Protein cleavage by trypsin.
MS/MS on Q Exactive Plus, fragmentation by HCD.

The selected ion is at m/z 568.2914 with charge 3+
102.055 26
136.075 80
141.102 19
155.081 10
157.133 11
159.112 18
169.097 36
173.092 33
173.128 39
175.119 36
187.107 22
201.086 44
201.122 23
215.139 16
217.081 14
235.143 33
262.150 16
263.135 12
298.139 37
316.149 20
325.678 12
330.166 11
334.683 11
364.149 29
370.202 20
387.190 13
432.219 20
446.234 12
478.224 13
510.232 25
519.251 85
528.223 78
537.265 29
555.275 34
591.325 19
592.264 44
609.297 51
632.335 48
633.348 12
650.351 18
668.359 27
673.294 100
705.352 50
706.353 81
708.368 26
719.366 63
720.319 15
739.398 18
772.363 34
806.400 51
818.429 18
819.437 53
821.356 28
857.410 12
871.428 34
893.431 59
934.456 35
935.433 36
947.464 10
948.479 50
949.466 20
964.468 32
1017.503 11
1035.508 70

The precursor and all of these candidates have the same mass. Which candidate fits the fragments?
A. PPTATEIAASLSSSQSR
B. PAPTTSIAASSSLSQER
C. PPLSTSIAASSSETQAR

B, which is PAPTTSIAASSSLSQER.

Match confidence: confident, 99%
Annotation:
ion	m/z
immonium E	102.055
a2+	141.102
b2+	169.097
y1+	175.119
int. PTTS	387.190
y3+	432.219
y4+	519.251
b6-H2O+	537.265
b6+	555.275
y5+	632.335
b7-H2O+	650.351
b7+	668.359
y6+	719.366
b8+	739.398
y7+	806.400
y8+	893.431
y9+	964.468
y10-H2O+	1017.503
y10+	1035.508